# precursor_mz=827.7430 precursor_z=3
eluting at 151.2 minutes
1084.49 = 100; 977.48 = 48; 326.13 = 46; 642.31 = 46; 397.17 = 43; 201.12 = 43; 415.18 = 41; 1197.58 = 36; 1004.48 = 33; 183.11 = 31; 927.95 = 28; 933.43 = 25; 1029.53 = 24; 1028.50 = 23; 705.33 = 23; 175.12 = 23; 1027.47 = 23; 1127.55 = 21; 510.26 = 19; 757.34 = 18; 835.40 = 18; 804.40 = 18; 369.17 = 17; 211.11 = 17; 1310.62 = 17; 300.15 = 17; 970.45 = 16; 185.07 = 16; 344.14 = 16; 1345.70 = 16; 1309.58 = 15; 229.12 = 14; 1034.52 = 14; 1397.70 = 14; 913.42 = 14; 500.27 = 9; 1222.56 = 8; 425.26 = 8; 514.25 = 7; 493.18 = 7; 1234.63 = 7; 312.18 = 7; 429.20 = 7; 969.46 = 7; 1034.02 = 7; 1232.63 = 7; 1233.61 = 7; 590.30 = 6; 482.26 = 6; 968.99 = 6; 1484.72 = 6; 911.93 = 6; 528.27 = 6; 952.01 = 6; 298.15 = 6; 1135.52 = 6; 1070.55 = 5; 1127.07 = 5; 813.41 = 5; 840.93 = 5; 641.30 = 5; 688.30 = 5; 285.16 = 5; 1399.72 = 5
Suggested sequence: EVDAIVNAANSSLLGGGGVDGC(cam)IHR, 99%
Calculated mass: 2480.2078 Da
Error: -0.2 ppm
Source protein: ADP-ribose glycohydrolase MACROD1 (MACROD1, Q9BQ69)
Protein positions: 165-189
Taxon: Homo sapiens
Peak assignments: 175.12 [y1] | 312.18 [y2] | 425.26 [y3] | 642.31 [y5] | 757.34 [y6] | 913.42 [y8] | 970.45 [y9] | 1027.47 [y10] | 514.25 [y10²⁺] | 1084.49 [y11] | 1197.58 [y12] | 1397.70 [y14] | 1484.72 [y15] | 835.40 [y17²⁺] | 927.95 [y19²⁺] | 977.48 [y20²⁺] | 1034.02 [y21²⁺] | 1127.07 [y23²⁺] | 229.12 [b2] | 344.14 [b3] | 415.18 [b4] | 528.27 [b5] | 211.11 [b2-H2O] | 326.13 [b3-H2O] | 397.17 [b4-H2O] | 510.26 [b5-H2O] | 201.12 [a2] | 500.27 [a5] | 285.16 [int(VNA)] | 300.15 [int(DAI)] | 1034.52 [y21²⁺ M+1]

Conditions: This sample is of Homo sapiens origin. Sample details: strain: K562; treatment: none (nuclear proteome); extract: nuclear extract, FASP digest; method: label-free, SAX fractionation; fraction: SAX pH 6. The fragments were produced by HCD.